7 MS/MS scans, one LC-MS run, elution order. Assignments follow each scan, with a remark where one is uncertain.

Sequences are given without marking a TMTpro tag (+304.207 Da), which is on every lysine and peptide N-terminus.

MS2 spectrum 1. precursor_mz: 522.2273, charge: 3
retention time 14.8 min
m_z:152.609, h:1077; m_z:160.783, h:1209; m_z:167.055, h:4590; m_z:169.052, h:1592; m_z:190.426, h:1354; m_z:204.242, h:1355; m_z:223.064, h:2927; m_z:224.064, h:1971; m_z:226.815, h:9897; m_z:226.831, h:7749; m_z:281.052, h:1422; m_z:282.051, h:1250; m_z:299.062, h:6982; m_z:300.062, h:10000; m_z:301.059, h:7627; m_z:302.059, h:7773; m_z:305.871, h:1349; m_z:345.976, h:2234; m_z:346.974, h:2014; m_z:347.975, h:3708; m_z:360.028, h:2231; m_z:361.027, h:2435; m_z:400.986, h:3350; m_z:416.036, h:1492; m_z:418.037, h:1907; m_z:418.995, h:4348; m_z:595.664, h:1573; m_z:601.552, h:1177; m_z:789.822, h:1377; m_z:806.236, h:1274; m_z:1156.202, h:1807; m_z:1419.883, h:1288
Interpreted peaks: nothing assigned
Ranking: no reliable match

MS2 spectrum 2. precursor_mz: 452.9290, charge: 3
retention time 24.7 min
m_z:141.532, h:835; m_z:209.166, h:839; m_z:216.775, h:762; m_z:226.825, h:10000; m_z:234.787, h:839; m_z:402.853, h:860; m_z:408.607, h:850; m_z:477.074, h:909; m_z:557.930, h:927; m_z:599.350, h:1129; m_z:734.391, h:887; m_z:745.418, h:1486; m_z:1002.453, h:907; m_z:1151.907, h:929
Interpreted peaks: nothing assigned
Ranking: unknown

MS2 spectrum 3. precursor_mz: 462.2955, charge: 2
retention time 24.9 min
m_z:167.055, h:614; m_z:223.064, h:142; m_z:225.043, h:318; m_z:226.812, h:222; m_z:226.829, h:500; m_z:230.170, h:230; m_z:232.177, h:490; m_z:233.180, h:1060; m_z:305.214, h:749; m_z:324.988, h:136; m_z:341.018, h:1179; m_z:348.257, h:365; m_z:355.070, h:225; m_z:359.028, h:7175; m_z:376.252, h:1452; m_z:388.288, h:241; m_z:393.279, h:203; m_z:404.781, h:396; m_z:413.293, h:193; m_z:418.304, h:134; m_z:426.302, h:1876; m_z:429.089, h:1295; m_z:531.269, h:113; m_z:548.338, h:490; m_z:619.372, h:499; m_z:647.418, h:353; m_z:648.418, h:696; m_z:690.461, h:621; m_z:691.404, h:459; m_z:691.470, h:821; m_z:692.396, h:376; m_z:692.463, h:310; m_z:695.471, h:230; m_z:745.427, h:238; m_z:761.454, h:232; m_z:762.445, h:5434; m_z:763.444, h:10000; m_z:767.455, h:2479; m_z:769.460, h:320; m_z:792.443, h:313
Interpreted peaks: nothing assigned
Ranking: unidentified

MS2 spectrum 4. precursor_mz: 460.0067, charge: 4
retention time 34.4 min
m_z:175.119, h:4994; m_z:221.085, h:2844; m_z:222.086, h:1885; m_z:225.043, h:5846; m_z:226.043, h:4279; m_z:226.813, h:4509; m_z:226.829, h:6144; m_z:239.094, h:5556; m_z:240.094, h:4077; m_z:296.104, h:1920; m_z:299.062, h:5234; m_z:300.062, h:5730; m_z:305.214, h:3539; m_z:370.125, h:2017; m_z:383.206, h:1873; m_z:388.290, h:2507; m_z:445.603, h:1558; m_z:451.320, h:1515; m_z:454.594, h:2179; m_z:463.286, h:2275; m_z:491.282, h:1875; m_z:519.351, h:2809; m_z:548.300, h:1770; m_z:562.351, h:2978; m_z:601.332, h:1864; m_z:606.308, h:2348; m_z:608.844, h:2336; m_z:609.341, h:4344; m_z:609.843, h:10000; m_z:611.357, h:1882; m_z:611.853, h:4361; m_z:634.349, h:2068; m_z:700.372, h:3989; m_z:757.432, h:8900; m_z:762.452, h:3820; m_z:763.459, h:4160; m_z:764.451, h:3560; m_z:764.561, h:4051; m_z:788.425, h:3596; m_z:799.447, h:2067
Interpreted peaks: nothing assigned
Ranking: no confident match

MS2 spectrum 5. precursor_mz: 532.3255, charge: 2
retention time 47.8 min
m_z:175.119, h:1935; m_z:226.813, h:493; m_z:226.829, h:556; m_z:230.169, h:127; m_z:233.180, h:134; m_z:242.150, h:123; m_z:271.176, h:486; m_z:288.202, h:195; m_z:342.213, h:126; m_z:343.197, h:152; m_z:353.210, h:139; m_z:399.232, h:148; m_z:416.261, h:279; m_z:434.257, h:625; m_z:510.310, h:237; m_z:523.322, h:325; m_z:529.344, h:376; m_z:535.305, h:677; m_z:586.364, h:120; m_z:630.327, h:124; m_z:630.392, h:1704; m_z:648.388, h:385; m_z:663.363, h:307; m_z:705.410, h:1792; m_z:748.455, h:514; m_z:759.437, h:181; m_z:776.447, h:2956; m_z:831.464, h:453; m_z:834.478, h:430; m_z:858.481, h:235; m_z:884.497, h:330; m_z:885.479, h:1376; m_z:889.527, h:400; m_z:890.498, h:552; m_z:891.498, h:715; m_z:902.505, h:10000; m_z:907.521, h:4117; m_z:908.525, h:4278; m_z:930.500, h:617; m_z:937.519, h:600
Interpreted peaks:
175.119: y1 +R
288.202: y2 +I
416.261: y4 +GA
529.344: y5 +L
630.392: y6 +T
434.257: b1 +E
535.305: b2 +T
648.388: b3 +L
705.410: b4 +G
776.447: b5 +A
889.527: b6 +I
271.176: y2-NH3
342.213: y3-NH3
399.232: y4-NH3
748.455: a5
523.322: precursor-H2O 2+
242.150: int. LGA
343.197: int. TLGA
Ranking: {"ETLGAIR": 0.95}
Bond coverage: 6 of 6 | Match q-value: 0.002 | Protein: Elongation factor 4 (lepA, P60930)

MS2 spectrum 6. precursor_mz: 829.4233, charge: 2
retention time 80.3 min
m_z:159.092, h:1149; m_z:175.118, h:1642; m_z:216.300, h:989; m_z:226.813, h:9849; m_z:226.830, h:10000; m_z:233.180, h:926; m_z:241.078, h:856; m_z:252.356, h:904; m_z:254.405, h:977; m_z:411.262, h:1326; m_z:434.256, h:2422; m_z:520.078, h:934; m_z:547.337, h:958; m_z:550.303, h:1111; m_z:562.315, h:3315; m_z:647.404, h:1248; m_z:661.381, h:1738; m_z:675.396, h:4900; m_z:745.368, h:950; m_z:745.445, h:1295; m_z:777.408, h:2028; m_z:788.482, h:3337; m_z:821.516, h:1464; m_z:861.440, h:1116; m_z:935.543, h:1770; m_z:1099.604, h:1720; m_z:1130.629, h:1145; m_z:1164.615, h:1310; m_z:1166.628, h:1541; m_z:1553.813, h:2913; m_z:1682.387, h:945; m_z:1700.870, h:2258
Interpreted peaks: nothing assigned
Ranking: not identified
A peptide near this m/z would explain some peaks: EQIIFPEIDYDKVDR [z=3] - y1 175.118, b2 562.315, b3 675.396, b4 788.482, y4 821.516, y6 1099.604, y10 1553.813

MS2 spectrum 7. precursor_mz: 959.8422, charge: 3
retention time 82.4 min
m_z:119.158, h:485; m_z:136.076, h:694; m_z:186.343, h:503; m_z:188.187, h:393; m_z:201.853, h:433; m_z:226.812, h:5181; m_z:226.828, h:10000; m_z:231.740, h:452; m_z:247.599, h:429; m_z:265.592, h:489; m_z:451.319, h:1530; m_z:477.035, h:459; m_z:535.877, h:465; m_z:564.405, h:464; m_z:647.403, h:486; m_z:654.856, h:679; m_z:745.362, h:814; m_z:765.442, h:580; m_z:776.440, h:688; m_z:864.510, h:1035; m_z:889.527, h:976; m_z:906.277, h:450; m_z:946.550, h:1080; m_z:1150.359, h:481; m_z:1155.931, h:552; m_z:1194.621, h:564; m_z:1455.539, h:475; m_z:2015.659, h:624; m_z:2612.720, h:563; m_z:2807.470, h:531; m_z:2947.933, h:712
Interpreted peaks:
451.319: y1 +K
765.442: y4 +DAQ
864.510: y5 +V
1194.621: y8 +NSE
647.403: b3 +TIQ
776.440: b4 +E
889.527: b5 +L
946.550: b6 +G
136.076: imm(Y)
Ranking: {"TIQELGYQAFEVNSEVDAQK": 0.90}
Bond coverage: 8 of 19 | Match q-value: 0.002 | Protein: Copper-transporting ATPase copA (copA, Q6ML02)

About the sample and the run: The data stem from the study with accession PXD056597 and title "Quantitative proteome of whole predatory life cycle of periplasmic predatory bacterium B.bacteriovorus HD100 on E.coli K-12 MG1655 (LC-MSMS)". The sample analysed here came from Bdellovibrio bacteriovorus HD100. Sample conditions: strain: HD100 and K-12 MG1655; material: cell pellet; genotype: wild type; medium: Ca/HEPES buffer. Peptides were produced with trypsin as the protease. Spectra from Orbitrap Fusion Lumos.